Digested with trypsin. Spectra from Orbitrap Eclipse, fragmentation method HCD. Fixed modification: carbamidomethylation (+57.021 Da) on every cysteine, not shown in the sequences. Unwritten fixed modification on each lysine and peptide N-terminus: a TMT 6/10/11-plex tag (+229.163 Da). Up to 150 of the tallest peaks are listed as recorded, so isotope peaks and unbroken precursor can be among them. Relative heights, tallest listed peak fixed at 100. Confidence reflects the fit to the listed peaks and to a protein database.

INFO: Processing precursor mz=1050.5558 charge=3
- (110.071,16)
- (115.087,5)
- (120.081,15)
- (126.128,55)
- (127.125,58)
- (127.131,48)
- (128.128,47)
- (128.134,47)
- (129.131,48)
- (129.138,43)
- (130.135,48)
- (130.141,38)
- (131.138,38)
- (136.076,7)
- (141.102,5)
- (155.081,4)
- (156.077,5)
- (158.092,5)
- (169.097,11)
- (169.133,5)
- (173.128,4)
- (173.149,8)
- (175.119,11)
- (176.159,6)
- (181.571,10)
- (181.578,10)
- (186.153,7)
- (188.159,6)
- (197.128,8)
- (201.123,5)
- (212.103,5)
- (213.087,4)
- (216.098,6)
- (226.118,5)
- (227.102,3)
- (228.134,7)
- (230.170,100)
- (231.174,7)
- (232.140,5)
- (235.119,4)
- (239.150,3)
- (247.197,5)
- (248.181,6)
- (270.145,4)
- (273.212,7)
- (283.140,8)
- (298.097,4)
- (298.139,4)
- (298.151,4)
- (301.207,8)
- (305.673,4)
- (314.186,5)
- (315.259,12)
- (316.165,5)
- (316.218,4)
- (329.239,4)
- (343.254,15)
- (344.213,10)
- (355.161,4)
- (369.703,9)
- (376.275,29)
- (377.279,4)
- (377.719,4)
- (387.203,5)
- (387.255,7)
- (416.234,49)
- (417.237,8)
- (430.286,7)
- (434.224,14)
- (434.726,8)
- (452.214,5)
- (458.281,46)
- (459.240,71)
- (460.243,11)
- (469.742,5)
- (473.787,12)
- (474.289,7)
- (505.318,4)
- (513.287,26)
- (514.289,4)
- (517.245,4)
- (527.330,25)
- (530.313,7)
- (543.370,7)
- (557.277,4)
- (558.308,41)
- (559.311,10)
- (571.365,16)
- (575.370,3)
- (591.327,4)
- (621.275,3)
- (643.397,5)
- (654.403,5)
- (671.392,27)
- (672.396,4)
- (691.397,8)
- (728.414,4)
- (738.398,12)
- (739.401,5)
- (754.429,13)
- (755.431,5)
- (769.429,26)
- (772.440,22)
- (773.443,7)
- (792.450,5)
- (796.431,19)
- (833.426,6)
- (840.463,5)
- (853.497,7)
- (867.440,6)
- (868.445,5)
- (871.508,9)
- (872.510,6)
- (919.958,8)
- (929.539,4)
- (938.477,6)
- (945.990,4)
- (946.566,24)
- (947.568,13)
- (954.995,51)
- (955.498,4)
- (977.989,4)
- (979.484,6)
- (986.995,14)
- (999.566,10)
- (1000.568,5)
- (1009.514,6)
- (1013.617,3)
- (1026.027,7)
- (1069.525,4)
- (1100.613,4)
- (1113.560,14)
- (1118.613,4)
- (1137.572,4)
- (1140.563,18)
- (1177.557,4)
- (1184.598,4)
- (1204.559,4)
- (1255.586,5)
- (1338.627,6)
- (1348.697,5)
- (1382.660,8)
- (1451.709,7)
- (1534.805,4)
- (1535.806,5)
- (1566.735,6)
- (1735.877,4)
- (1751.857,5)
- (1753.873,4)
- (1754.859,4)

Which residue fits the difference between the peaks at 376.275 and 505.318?
With a residue mass of 129.043, glutamate (E) matches the gap of 129.043.

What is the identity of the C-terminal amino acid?
It is lysine (K).

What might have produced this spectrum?
NDVITVQTPAFAESVTEGDVRWEK
ID confidence: 99%
Lower-ranked matches: none

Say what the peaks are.
m/z 120.08: immonium F
m/z 126.13: reporter ion
m/z 127.13: reporter ion
m/z 127.13: reporter ion
m/z 128.13: reporter ion
m/z 128.13: reporter ion
m/z 129.13: reporter ion
m/z 129.14: reporter ion
m/z 130.14: reporter ion
m/z 130.14: reporter ion
m/z 131.14: reporter ion
m/z 230.17: cleaved tag
m/z 231.17: cleaved tag iso1
m/z 270.15: int TPA
m/z 316.17: int PAF
m/z 316.22: a1+
m/z 344.21: b1+
m/z 376.28: y1+
m/z 377.28: y1+ iso1
m/z 387.20: int PAFA
m/z 459.24: b2+
m/z 460.24: b2+ iso1
m/z 473.79: y5++
m/z 474.29: y5++ iso1
m/z 505.32: y2+
m/z 530.31: a3+
m/z 558.31: b3+
m/z 559.31: b3+ iso1
m/z 643.40: a4+
m/z 671.39: b4+
m/z 672.40: b4+ iso1
m/z 691.40: y3+
m/z 754.43: b5-H2O+
m/z 755.43: b5-H2O+ iso1
m/z 772.44: b5+
m/z 773.44: b5+ iso1
m/z 853.50: b6-H2O+
m/z 871.51: b6+
m/z 872.51: b6+ iso1
m/z 929.54: y5-NH3+
m/z 946.57: y5+
m/z 947.57: y5+ iso1
m/z 999.57: b7+
m/z 1000.57: b7+ iso1
m/z 1100.61: b8+
m/z 1118.61: y7+
m/z 1348.70: y9+
m/z 1534.81: y11+
m/z 1535.81: y11+ iso1